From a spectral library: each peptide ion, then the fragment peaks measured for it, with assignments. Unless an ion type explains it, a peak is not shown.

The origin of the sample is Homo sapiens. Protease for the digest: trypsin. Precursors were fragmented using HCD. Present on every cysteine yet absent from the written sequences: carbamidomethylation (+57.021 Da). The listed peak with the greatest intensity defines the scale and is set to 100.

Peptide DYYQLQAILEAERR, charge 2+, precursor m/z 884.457
1198.686[6][y10] 1181.661[12][y10-17] 1085.610[11][y9] 1068.579[23][y9-17] 957.542[13][y8]
940.524[15][y8-17] 882.401[6][b7] 869.486[7][y7-17] 826.945[13][y13^2] 773.430[12][y6]
756.398[18][y6-17] 683.303[8][b5] 643.319[8][y5-17] 570.221[9][b4] 531.301[10][y4]
514.273[7][y4-17] 455.194[7][int. YYQ] 442.160[28][b3] 405.211[6][int. YQL] 331.220[23][y2]
313.187[9][int. LQA] 292.129[53][int. YQ] 279.097[53][b2] 251.102[55][a2] 243.135[9][int. LE]
242.150[10][int. QL] 214.155[8][int. QL-28] 200.103[5][int. QA] 175.119[78][y1] 136.076[100][Y immonium]
101.071[15][Q immonium]
Posterior probability: 99%

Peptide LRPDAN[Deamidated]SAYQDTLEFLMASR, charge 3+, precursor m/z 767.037
1315.586[5][b12-18] 1310.645[10][y11] 1232.552[12][b11] 1182.585[30][y10] 1117.531[15][b10]
1067.557[21][y9] 989.468[40][b9] 966.510[35][y8] 961.480[18][a9] 853.425[91][y7]
826.407[74][b8] 808.398[10][b8-18] 798.408[10][a8] 755.370[10][b7] 737.359[11][y12^2]
724.382[66][y6] 715.338[4][b13-17^2] 668.333[12][b6] 667.306[17][b12^2] 658.300[13][b12-18^2]
616.782[9][b11^2] 577.313[40][y5] 559.770[5][b10^2 13C] 559.267[4][b10^2] 464.229[53][y4]
345.141[5][int. QDT] 333.188[28][y3] 327.131[11][int. QDT-18] 292.129[16][int. YQ] 270.192[10][b2]
262.151[20][y2] 253.167[17][b2-17] 244.093[10][int. QD] 243.134[11][int. LE] 217.082[11][int. DT]
215.140[14][int. TL] 187.144[11][int. TL-28] 175.119[23][y1] 136.076[100][Y immonium] 120.081[48][F immonium]
102.056[9][E immonium] 101.071[12][Q immonium]
Posterior probability: 99%

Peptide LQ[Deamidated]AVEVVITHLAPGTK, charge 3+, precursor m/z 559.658
1036.613[23][y10] 937.541[40][y9] 824.466[28][y8] 723.413[11][y7] 717.916[13][y14^2]
682.401[13][y13^2] 632.867[23][y12^2] 623.337[13][b6-18] 568.343[9][y11^2] 518.810[12][y10^2]
473.269[13][y5] 469.272[7][y9^2] 429.201[7][int. Q[Deamidated]AVE] 402.234[51][y4] 399.221[23][int. AVEV]
328.186[7][int. VEV] 314.172[13][b3] 300.155[27][int. Q[Deamidated]AV] 282.182[6][int. LAP] 243.133[65][b2]
215.138[100][a2] 147.114[6][y1]
Posterior probability: 99%

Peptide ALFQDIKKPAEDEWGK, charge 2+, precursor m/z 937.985
1415.703[8][y12] 1187.607[18][y10] 1059.509[42][y9] 944.555[14][b8] 931.415[100][y8]
913.410[8][y8-18] 634.281[12][y5] 575.282[19][b5] 542.211[21][int. PAEDE] 431.154[9][int. DEW]
391.160[51][int. FQD] 390.211[26][y3] 332.196[14][b3] 298.140[9][int. PAE] 276.134[23][int. FQ]
257.197[11][int. KK] 244.093[19][int. QD] 204.134[48][y2] 185.128[37][b2] 159.091[29][W immonium]
157.133[44][a2] 147.113[14][y1] 129.102[49][y1-18] 120.081[71][F immonium] 101.071[17][Q immonium]
Posterior probability: 99%

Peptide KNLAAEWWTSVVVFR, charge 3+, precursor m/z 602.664
813.424[37][b7] 807.471[64][y7] 706.423[73][y6] 627.345[8][b6] 619.392[24][y5]
520.323[66][y4] 498.305[6][b5] 421.256[27][y3] 404.227[6][y3-17] 373.167[5][int. WW]
322.187[8][y2] 286.176[5][int. SVV] 199.143[3][int. VV] 189.087[3][int. TS] 175.119[19][y1]
159.091[100][W immonium]
Posterior probability: 99%

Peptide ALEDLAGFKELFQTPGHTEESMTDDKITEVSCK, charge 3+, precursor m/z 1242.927
1872.827[24][y16] 1642.737[10][y14] 1563.795[26][b14] 1557.725[21][y27^2] 1529.213[9][y26^2]
1513.698[22][y13] 1462.750[9][b13] 1455.664[24][y25^2] 1447.158[17][y25-17^2] 1446.677[18][y25-18^2]
1426.667[18][y12] 1382.627[16][y24-18^2] 1334.681[9][b12] 1325.120[21][b24^2 13C] 1324.630[11][b24^2]
1295.619[10][y11] 1237.254[100][parent-17^3] 1236.920[36][parent-18^3] 1194.575[9][y10] 1187.650[12][b11]
1107.540[19][b20^2] 1082.493[47][y19^2] 1079.548[28][y9] 1074.545[10][b10] 1073.966[10][y19-17^2]
1073.487[8][y19-18^2] 964.522[28][y8] 927.964[9][b17^2] 836.421[21][y7] 817.422[10][b8]
723.337[28][y6] 613.324[9][b6] 493.246[25][y4] 429.199[28][b4] 394.176[52][y3]
307.145[18][y2]
Posterior probability: 99%